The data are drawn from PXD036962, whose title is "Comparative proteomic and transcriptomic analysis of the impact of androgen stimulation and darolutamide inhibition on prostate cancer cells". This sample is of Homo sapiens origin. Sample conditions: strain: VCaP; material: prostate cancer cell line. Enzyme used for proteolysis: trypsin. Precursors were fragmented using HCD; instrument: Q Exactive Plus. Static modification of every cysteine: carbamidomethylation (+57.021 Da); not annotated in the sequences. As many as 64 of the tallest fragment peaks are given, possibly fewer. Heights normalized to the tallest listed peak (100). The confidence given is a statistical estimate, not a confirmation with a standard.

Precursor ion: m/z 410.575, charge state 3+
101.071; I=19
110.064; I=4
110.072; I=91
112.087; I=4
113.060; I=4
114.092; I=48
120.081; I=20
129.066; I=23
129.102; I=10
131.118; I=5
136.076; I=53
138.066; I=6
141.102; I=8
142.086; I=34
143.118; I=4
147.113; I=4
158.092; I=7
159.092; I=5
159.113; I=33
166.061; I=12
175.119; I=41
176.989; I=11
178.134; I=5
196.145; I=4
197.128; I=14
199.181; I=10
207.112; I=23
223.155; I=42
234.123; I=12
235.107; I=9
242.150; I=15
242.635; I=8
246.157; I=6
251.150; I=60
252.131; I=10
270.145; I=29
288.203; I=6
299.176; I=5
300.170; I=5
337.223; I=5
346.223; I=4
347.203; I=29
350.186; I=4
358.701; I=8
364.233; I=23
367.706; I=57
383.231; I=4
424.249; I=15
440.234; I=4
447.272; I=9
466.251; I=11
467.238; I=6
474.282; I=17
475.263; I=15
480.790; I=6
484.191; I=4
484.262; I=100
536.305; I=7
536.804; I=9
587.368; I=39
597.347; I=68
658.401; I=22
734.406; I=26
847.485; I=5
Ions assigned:
m/z 101.071: Imm-Q
m/z 110.072: Imm-H
m/z 112.087: Imm-R-NH3
m/z 114.092: a1+
m/z 142.086: b1+
m/z 158.092: y1-NH3+
m/z 175.119: y1+
m/z 223.155: internal LH-CO
m/z 234.123: y4-NH3++
m/z 242.150: a2+
m/z 242.635: y4++
m/z 246.157: y2+
m/z 251.150: internal LH
m/z 252.131: b2-H2O+
m/z 270.145: b2+
m/z 299.176: y5++
m/z 347.203: y3+
m/z 358.701: y6-H2O++
m/z 364.233: internal ILH
m/z 367.706: y6++
m/z 383.231: b3+
m/z 424.249: y7++
m/z 466.251: y4-H2O+
m/z 467.238: y4-NH3+
m/z 480.790: y8++
m/z 484.262: y4+
m/z 536.305: y9-NH3++
m/z 536.804: y9-NH3++ isotope
m/z 597.347: y5+
m/z 734.406: y6+
m/z 847.485: y7+
Likeliest peptide: (+27.99)-LQILHIHTAR, 90%
Modified residues: formylation on the N-terminus; Molecular formula: C55H92N18O14; Monoisotopic mass: 1228.7040 Da; Matched intensity: 67%; Cleavages seen: 9 of 9; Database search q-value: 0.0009; Species: Homo sapiens; Precursor neutral mass: 1228.703 Da; Stretches of unproven order: none